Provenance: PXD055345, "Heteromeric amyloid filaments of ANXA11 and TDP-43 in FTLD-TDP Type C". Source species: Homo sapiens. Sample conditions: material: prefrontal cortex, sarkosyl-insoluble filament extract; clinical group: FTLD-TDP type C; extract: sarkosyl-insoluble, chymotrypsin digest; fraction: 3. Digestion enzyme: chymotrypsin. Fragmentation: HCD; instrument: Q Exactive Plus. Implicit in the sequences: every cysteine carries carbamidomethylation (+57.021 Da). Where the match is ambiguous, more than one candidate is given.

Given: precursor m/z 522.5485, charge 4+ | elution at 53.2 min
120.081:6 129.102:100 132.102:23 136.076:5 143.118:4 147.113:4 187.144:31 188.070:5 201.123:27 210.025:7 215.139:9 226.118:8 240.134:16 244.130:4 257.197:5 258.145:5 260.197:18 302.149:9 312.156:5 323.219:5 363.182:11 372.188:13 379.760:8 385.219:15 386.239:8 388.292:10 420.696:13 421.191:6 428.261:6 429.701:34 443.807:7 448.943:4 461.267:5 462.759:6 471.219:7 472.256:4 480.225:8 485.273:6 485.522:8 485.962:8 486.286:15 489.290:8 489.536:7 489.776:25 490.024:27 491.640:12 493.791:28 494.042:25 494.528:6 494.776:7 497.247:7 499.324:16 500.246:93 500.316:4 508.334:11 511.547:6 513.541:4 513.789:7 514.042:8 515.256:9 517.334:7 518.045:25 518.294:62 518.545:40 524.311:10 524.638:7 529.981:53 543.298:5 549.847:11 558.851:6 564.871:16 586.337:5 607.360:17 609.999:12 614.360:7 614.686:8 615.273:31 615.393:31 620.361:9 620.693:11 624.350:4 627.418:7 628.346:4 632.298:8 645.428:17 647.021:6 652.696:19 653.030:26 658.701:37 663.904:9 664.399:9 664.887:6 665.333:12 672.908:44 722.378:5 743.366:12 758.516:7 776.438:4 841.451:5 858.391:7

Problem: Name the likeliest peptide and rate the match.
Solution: DLRDDKDTIEKLKEKKL
Match confidence: near certain, 99%
Alternative assignments: nothing close

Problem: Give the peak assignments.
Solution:
ion	m/z
y1	132.102
y2	260.197
y3	388.292
y4	517.334
y5	645.428
y5 2+	323.219
y6	758.516
y6 2+	379.760
y7 2+	443.807
y8 2+	508.334
y9 2+	564.871
y10 2+	615.393
y11 2+	672.908
y11 3+	448.943
y12 3+	491.640
y13 3+	529.981
y15 3+	620.361
y16 4+	493.791
b3	385.219
b4	500.246
b5	615.273
b6	743.366
b6 2+	372.188
b7	858.391
b7 2+	429.701
b8 2+	480.225
b11 2+	665.333
b15 3+	609.999
b16 3+	652.696
y4-H2O	499.324
y5-H2O	627.418
y11-H2O 2+	663.904
y11-NH3 2+	664.399
b6-H2O 2+	363.182
b7-H2O 2+	420.696
b7-NH3 2+	421.191
b8-H2O 2+	471.219
a2	201.123
parent-H2O 4+	518.045
parent-NH3 4+	518.294
int TI-CO	187.144
int TI	215.139
int EK-H2O	240.134
int DK	244.130
int KK	257.197
int EK	258.145
int KEK	386.239
int RDDK	515.256
y16 4+ iso1	494.042
parent-NH3 4+ iso1	518.545
y15 3+ iso1	620.693
b16 3+ iso1	653.030